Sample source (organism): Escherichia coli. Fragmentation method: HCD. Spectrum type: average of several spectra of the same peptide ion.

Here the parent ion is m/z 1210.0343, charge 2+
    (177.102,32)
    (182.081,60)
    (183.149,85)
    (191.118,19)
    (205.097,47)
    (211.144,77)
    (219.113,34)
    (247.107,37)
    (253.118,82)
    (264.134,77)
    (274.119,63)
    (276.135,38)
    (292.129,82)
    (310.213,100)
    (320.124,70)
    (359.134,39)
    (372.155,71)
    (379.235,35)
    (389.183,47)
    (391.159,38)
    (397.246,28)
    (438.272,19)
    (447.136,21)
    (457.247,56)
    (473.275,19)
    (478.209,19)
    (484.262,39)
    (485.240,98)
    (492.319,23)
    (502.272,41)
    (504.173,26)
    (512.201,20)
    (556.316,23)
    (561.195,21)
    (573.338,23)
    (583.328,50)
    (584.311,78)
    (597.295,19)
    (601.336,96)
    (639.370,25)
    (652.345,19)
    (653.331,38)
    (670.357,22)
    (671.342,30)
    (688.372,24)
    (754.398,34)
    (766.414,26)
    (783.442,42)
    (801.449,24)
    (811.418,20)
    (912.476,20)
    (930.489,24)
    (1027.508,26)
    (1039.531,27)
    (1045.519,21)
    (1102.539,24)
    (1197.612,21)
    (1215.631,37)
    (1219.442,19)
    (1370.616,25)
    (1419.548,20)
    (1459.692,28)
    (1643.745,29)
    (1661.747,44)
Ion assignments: [(182.08, "y1"), (253.12, "y2"), (292.13, "b2"), (389.18, "b3"), (502.27, "b4"), (601.34, "b5"), (688.37, "b6"), (801.45, "b7"), (930.49, "b8"), (1045.52, "b9"), (1102.54, "b10"), (1215.63, "b11"), (1459.69, "b13"), (1661.75, "b15"), (274.12, "b2-18"), (372.16, "b3-17"), (484.26, "b4-18"), (485.24, "b4-17"), (583.33, "b5-18"), (584.31, "b5-17"), (670.36, "b6-18"), (671.34, "b6-17"), (783.44, "b7-18"), (912.48, "b8-18"), (1027.51, "b9-18"), (1197.61, "b11-18"), (1643.75, "b15-18"), (264.13, "a2"), (573.34, "a5"), (177.10, "internal GF-28"), (183.15, "internal PI-28"), (191.12, "internal FA-28"), (205.10, "internal GF"), (211.14, "internal PI"), (219.11, "internal FA"), (276.14, "internal GFA"), (310.21, "internal PIV"), (320.12, "internal DGF"), (359.13, "internal WDG"), (391.16, "internal DGFA"), (397.25, "internal PIVS"), (447.14, "internal DESD"), (473.28, "internal YPIV"), (504.17, "internal SDWD"), (639.37, "internal PIVSIE")]
Shortlist:
- QYPIVSIEDGLDESDWDGFAY, probability 99%
Modifications: none | Elemental formula: C110H151N23O39 | Theoretical neutral mass: 2418.0540 Da | Share of listed intensity explained: 80% | Bonds covered: 14 of 20 | Stretches of unproven order: Q1-Y2, D12-E13, S14-D15, W16-F19